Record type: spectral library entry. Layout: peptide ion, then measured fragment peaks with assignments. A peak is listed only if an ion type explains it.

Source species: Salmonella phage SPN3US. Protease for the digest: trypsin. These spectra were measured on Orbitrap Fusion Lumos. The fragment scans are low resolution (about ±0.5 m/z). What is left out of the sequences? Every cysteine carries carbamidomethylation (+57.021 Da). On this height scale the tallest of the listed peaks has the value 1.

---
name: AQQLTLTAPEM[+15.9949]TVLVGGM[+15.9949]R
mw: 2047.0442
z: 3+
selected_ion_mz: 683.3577
peakList:
- mz: 175.27
  intensity: 0.364
  ann: "y1"
- mz: 200.11
  intensity: 0.611
  ann: "b2"
- mz: 268.27
  intensity: 0.293
  ann: "y5 2+"
- mz: 328.23
  intensity: 0.489
  ann: "b3"
- mz: 436.32
  intensity: 0.707
  ann: "y4"
- mz: 535.36
  intensity: 0.576
  ann: "y5"
- mz: 611.33
  intensity: 0.460
  ann: "y11 2+"
- mz: 637.43
  intensity: 0.268
  ann: "b6-H2O"
- mz: 648.43
  intensity: 1.000
  ann: "y6"
- mz: 651.43
  intensity: 0.308
  ann: "b12 2+"
- mz: 655.49
  intensity: 0.393
  ann: "b6"
- mz: 831.52
  intensity: 0.267
  ann: "y8-NH3"
- mz: 848.46
  intensity: 0.302
  ann: "y8"
Estimated probability: 0.99

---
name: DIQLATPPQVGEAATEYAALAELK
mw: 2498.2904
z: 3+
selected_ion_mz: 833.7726
peakList:
- mz: 129.13
  intensity: 0.261
  ann: "y1-H2O"
- mz: 136.22
  intensity: 0.259
  ann: "imm(Y)"
- mz: 147.12
  intensity: 0.195
  ann: "y1"
- mz: 201.13
  intensity: 0.720
  ann: "a2"
- mz: 229.17
  intensity: 0.364
  ann: "b2"
- mz: 242.21
  intensity: 0.271
  ann: "y2-H2O"
- mz: 260.21
  intensity: 0.262
  ann: "y2"
- mz: 340.20
  intensity: 0.173
  ann: "b3-NH3"
- mz: 357.22
  intensity: 1.000
  ann: "b3"
- mz: 358.27
  intensity: 0.209
  ann: "b3 isotope"
- mz: 371.23
  intensity: 0.147
  ann: "y3-H2O"
- mz: 389.26
  intensity: 0.339
  ann: "y3"
- mz: 442.25
  intensity: 0.124
  ann: "y4-H2O or a4"
- mz: 460.32
  intensity: 0.373
  ann: "y4"
- mz: 470.28
  intensity: 0.393
  ann: "b4"
- mz: 541.32
  intensity: 0.308
  ann: "b5"
- mz: 573.38
  intensity: 0.256
  ann: "y5"
- mz: 642.38
  intensity: 0.212
  ann: "b6"
- mz: 644.39
  intensity: 0.254
  ann: "y6"
- mz: 715.41
  intensity: 0.336
  ann: "y7"
- mz: 878.43
  intensity: 0.358
  ann: "y8"
- mz: 879.49
  intensity: 0.158
  ann: "y8 isotope"
- mz: 929.97
  intensity: 0.955
  ann: "y18 2+"
- mz: 1007.53
  intensity: 0.198
  ann: "y9"
- mz: 1108.57
  intensity: 0.304
  ann: "y10"
- mz: 1109.56
  intensity: 0.155
  ann: "y10 isotope"
- mz: 1179.57
  intensity: 0.218
  ann: "y11"
Estimated probability: 0.99

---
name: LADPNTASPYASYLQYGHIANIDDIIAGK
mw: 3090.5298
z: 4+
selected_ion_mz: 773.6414
peakList:
- mz: 129.14
  intensity: 0.155
  ann: "y1-H2O"
- mz: 136.14
  intensity: 1.000
  ann: "imm(Y)"
- mz: 147.10
  intensity: 0.122
  ann: "y1"
- mz: 157.12
  intensity: 0.267
  ann: "a2"
- mz: 185.13
  intensity: 0.376
  ann: "b2"
- mz: 204.18
  intensity: 0.379
  ann: "y2"
- mz: 251.17
  intensity: 0.122
  ann: "y5 2+"
- mz: 275.21
  intensity: 0.606
  ann: "y3"
- mz: 300.24
  intensity: 0.270
  ann: "b3"
- mz: 388.29
  intensity: 0.367
  ann: "y4"
- mz: 501.42
  intensity: 0.212
  ann: "y5"
- mz: 594.36
  intensity: 0.175
  ann: "b6-H2O"
- mz: 612.29
  intensity: 0.309
  ann: "b6"
- mz: 616.43
  intensity: 0.210
  ann: "y6"
- mz: 640.59
  intensity: 0.185
  ann: "y12 2+"
- mz: 683.38
  intensity: 0.400
  ann: "b7"
- mz: 684.37
  intensity: 0.121
  ann: "b7 isotope"
- mz: 731.42
  intensity: 0.299
  ann: "y7"
- mz: 750.45
  intensity: 0.260
  ann: "y14 2+"
- mz: 770.40
  intensity: 0.509
  ann: "b8"
- mz: 771.45
  intensity: 0.157
  ann: "b8 isotope"
- mz: 814.60
  intensity: 0.344
  ann: "y15 2+"
- mz: 844.51
  intensity: 0.123
  ann: "y8"
- mz: 871.14
  intensity: 0.715
  ann: "y16 2+"
- mz: 952.39
  intensity: 0.174
  ann: "y17 2+"
- mz: 958.55
  intensity: 0.166
  ann: "y9"
- mz: 995.93
  intensity: 0.306
  ann: "y18 2+"
- mz: 1029.58
  intensity: 0.381
  ann: "y10"
- mz: 1031.66
  intensity: 0.471
  ann: "y19 2+"
- mz: 1142.65
  intensity: 0.170
  ann: "y11"
Estimated probability: 0.99